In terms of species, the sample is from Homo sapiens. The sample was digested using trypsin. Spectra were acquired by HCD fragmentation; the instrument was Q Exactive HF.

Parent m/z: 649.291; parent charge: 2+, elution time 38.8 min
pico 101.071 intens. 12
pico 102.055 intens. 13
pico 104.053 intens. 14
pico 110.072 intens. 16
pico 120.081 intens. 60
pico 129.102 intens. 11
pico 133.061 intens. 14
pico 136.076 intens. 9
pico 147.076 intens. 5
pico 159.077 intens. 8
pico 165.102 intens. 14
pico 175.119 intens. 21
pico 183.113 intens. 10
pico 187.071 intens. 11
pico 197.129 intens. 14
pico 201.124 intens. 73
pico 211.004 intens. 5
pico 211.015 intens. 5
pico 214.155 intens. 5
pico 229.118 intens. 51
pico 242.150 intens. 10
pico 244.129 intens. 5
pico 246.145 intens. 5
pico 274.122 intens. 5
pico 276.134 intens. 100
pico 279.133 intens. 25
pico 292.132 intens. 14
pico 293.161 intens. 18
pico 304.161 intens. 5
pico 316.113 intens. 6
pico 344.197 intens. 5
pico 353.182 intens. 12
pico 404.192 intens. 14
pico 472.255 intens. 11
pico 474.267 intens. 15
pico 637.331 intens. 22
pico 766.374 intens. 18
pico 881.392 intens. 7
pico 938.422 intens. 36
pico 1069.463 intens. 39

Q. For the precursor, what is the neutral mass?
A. Neutral mass = 2 × (m/z − 1.00728) = 1296.567 Da.

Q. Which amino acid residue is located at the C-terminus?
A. Arginine, symbol R.

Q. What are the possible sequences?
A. VEMGDEYAVER (high)

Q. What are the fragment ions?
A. y1+ at 175.12; y2+ at 304.16; y4+ at 474.27; y5+ at 637.33; y6+ at 766.37; y7+ at 881.39; y8+ at 938.42; y9+ at 1069.46; b2+ at 229.12; a2+ at 201.12; imm E at 102.06; imm M at 104.05; imm Y at 136.08

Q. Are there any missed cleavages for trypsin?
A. Zero missed sites.

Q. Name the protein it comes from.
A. Heterogeneous nuclear ribonucleoprotein L-like (HNRNPLL, Q8WVV9), residues 377 to 387.

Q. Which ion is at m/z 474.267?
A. You are looking at y4+ at m/z 474.267, which corresponds to the last 4 residues (AVER), charge 1+.